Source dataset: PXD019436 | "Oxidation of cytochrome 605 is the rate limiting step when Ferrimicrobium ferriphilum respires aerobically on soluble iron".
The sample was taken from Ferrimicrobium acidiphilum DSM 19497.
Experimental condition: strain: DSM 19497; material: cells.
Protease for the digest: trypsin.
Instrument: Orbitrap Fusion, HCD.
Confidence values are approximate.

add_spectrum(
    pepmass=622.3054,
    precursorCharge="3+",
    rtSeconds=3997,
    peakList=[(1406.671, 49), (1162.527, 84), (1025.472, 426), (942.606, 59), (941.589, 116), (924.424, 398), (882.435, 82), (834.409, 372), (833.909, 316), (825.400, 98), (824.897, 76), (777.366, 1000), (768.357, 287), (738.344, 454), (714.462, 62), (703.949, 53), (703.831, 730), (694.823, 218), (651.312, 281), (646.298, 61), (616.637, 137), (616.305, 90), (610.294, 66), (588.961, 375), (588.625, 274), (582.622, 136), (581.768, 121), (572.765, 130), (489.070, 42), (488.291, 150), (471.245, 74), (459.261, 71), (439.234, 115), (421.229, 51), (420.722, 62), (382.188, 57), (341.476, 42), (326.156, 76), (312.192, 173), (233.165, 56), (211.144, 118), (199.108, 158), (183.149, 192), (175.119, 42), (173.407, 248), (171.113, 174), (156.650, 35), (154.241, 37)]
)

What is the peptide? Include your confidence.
{"TPIFPFHTWSPDTYR": "secure, 99%"}

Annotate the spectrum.
171.113	a2
175.119	y1
183.149	int(PI-CO)
199.108	b2
211.144	int(PI)
312.192	b3
326.156	y5++
382.188	int(PFH)
420.722	b7++
439.234	y3
459.261	b4
471.245	b8++
572.765	y9-H2O++
581.768	y9++
588.625	y14+++
588.961	y14+++ isotope
616.305	precursor-H2O+++
616.637	precursor-NH3+++
646.298	y10-H2O++
651.312	y5
694.823	y11-H2O++
703.831	y11++
738.344	y6
768.357	y12-H2O++
777.366	y12++
824.897	y13-H2O++
825.400	y13-NH3++
833.909	y13++
834.409	y13++ isotope
882.435	y14++
924.424	y7
1025.472	y8
1162.527	y9
1406.671	y11